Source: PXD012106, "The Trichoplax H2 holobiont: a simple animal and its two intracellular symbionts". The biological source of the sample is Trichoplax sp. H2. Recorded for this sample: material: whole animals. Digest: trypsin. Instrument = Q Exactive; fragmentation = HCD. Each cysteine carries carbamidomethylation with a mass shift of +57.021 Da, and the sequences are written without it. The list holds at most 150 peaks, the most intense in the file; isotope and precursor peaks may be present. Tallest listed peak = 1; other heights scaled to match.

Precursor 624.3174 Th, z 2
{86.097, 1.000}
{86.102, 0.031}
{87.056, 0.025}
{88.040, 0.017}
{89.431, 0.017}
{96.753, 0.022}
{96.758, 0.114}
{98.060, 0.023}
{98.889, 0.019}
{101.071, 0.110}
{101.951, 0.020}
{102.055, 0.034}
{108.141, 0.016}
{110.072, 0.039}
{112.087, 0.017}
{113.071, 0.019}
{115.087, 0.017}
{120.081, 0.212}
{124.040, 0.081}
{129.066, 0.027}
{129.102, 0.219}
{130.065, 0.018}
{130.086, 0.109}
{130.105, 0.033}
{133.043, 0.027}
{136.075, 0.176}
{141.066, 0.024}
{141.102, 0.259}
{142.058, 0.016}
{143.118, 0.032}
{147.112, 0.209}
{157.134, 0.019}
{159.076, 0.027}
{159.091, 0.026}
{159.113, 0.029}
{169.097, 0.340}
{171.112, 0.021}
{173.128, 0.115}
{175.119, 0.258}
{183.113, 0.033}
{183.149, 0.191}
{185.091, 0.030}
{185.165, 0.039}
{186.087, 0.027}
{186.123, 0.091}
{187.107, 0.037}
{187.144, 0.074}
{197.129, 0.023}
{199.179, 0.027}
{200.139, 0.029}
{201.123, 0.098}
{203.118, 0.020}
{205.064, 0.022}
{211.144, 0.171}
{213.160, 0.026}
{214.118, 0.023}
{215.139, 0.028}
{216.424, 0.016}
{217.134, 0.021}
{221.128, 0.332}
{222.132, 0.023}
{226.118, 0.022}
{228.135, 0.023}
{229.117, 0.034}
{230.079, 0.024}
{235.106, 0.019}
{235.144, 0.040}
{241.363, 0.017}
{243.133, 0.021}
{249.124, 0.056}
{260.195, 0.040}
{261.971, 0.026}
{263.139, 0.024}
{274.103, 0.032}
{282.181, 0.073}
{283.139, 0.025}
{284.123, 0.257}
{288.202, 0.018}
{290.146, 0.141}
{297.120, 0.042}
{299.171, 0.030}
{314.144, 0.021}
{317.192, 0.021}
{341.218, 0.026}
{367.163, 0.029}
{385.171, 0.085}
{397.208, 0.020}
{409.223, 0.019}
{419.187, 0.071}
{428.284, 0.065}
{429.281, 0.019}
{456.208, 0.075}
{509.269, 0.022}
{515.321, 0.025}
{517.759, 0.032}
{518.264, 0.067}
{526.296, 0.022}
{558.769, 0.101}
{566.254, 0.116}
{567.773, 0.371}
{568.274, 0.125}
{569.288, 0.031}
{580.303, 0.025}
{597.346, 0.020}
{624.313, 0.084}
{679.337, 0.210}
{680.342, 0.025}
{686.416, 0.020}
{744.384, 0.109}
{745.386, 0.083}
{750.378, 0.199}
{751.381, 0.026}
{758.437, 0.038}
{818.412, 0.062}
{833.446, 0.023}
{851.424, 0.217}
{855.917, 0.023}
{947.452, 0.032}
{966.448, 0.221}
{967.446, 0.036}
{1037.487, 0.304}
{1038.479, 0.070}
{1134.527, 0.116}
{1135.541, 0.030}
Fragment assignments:
- immonium L/I, 86.10
- immonium D, 88.04
- immonium E, 102.06
- immonium R-NH3, 112.09
- immonium F, 120.08
- internal PA-CO, 141.10
- internal PA, 169.10
- y1+, 175.12
- a2+, 183.15
- b2+, 211.14
- b3+, 282.18
- internal PAD, 284.12
- y2+, 290.15
- internal PADT, 385.17
- b4+, 397.21
- y3+, 419.19
- internal PADTA, 456.21
- y10-H2O++, 558.77
- y4+, 566.25
- y10++, 567.77
- y10++ isotope, 568.27
- b6+, 569.29
- precursor++, 624.31
- y5+, 679.34
- y5+ isotope, 680.34
- y6+, 750.38
- y6+ isotope, 751.38
- y7+, 851.42
- y8+, 966.45
- y8+ isotope, 967.45
- y9+, 1037.49
- y10+, 1134.53
Sequence: IPADTALFEDR
Reliability: secure
Lower-ranked matches: none close
Mods: none | Chemical formula: C55H86N14O19 | Calculated mass: 1246.6194 Da | Precursor error: +0.7 ppm | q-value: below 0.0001 | Protein match: Endonuclease (TRIADDRAFT_64138, B3S3V7) | Position in protein: 492-502 | Neutral mass: 1246.620 Da
Another precursor seems to contribute: QGQIVAVTGDGVNDSPALK, 3+, precursor 623.66. Ions: y1+ 147.11, b2+ 186.09, y2+ 260.20, b3+ 314.14, y4+ 428.28, y5+ 515.32, b5+ 526.30, y7+ 744.38